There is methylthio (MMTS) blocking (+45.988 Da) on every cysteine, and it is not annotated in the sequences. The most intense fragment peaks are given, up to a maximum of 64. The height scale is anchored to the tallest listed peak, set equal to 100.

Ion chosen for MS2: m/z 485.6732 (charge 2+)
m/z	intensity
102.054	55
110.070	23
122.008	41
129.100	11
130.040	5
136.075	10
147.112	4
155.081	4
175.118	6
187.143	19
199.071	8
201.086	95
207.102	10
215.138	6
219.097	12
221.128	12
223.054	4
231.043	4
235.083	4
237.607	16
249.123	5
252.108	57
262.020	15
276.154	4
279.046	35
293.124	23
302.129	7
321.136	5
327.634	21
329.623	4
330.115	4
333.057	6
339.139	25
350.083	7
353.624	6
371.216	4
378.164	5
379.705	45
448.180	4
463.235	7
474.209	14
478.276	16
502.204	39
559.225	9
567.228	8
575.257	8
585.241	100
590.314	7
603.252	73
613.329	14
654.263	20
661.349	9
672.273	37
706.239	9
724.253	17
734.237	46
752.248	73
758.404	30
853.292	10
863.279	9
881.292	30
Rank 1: HNSYTCEA
ID confidence: 99%
Modifications: only the fixed ones
Formula: C38H55N11O15S2
Calculated mass: 969.3321 Da
Error: -0.2 ppm
Backbone bonds with an ion: 6 of 7
Neutral mass: 969.332 Da
Specificity: one end was not made by the enzyme
Residues the ladder does not order: H1-N2
Labelled peaks: immonium E = 102.054, immonium H = 110.070, immonium Y = 136.075, y2-H2O+ = 201.086, y2+ = 219.097, b2-NH3+ = 235.083, b2+ = 252.108, int(CE) = 279.046, b5-H2O++ = 293.124, b5++ = 302.129, b3+ = 339.139, y3-H2O+ = 350.083, a4+ = 474.209, b4+ = 502.204, a5+ = 575.257, b5-H2O+ = 585.241, b5+ = 603.252, a6+ = 724.253, b6-H2O+ = 734.237, b6+ = 752.248, a7+ = 853.292, b7-H2O+ = 863.279, b7+ = 881.292

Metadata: The protease used was trypsin. The instrument in this experiment was LTQ Orbitrap Elite.